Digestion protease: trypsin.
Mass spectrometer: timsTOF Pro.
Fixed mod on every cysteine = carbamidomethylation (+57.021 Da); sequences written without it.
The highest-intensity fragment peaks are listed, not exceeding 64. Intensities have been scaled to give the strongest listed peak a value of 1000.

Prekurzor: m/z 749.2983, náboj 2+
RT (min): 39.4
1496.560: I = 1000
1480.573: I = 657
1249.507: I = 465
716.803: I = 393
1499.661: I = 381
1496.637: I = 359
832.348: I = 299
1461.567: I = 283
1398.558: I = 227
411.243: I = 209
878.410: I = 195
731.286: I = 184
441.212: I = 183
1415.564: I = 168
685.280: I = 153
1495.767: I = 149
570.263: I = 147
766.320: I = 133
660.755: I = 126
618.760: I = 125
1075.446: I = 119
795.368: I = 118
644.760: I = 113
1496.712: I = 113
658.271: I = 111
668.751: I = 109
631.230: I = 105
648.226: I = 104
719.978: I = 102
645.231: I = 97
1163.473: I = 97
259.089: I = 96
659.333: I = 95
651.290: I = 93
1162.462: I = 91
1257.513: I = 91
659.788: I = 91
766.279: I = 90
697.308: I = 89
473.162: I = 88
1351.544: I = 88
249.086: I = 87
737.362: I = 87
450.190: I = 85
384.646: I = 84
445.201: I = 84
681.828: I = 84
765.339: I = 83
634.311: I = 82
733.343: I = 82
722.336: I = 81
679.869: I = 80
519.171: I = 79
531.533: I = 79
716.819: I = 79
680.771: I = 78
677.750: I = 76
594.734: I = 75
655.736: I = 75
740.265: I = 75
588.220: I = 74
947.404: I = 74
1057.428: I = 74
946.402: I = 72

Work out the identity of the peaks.
ion	m/z
b2	249.086
y3	441.212
y4	570.263
b6-18	648.226
y5	685.280
y6	832.348
y7	946.402
y7 isotope	947.404
y8-18	1057.428
y8	1075.446
y9	1162.462
y9 isotope	1163.473
y10	1249.507

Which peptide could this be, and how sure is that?
M[Oxidation]TSSENFDEYMK
How sure: 99%

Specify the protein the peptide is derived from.
Fatty acid-binding protein, adipocyte-like (LOC113119470, A0A6P6RH51, Carassius auratus), residues 11 to 22; number of other genes with the same peptide: 3.

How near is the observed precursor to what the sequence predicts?
The m/z should be 749.2972 in theory, so the error is +1.4 ppm.